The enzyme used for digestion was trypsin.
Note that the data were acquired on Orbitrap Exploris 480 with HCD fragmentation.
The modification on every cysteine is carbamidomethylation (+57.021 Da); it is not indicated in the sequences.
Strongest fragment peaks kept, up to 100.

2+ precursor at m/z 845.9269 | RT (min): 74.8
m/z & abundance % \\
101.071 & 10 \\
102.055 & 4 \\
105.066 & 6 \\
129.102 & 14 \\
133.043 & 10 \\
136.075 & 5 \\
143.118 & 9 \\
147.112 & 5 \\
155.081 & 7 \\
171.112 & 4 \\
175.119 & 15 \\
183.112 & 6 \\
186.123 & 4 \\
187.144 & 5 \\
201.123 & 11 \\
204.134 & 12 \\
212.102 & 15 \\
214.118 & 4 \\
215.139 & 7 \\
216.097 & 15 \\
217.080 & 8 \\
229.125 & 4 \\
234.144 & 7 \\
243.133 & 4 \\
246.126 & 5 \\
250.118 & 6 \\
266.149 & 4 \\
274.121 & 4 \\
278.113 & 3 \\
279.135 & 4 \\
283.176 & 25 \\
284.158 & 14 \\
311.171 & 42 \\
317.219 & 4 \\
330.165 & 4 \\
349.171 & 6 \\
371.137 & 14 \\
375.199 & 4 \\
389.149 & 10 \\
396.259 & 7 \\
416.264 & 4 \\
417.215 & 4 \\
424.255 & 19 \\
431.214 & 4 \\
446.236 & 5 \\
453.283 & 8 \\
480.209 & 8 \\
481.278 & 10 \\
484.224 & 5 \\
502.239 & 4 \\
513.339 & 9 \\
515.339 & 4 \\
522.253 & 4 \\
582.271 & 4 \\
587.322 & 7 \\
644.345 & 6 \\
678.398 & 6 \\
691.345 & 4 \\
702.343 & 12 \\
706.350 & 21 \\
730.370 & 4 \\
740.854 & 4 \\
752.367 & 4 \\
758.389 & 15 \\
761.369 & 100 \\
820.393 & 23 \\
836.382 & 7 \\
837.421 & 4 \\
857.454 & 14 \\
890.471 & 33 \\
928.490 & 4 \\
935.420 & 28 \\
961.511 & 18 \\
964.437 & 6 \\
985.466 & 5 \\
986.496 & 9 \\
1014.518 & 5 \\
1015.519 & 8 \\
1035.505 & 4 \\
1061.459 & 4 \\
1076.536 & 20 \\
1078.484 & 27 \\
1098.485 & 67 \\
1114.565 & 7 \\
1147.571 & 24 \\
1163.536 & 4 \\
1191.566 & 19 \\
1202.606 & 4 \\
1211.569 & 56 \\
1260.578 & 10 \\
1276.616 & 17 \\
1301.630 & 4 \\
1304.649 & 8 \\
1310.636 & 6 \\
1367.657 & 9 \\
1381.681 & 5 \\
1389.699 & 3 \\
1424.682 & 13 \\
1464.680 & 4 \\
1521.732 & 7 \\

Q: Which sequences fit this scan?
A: VTTLEADAPDYVLQR, 90%

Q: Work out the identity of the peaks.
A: 175.119 -> y1+; 416.264 -> y3+; 678.398 -> y5+; 890.471 -> y7+; 961.511 -> y8+; 1076.536 -> y9+; 1147.571 -> y10+; 1276.616 -> y11+; 1389.699 -> y12+; 201.123 -> b2+; 183.112 -> b2-H2O+; 284.158 -> b3-H2O+; 837.421 -> p-NH3++; 101.071 -> Imm-Q; 102.055 -> Imm-E; 136.075 -> Imm-Y
Probable co-eluting peptide: GLPGGVIYDNPYAAER [z=2] - 171.112 -> b2+; 375.199 -> y3+; 446.236 -> y4+; 481.278 -> b6+; 706.350 -> y6+; 820.393 -> y7+; 935.420 -> y8+; 986.496 -> b10+; 1098.485 -> y9+; 1211.569 -> y10+; 1310.636 -> y11+; 1367.657 -> y12+; 1424.682 -> y13+; 1521.732 -> y14+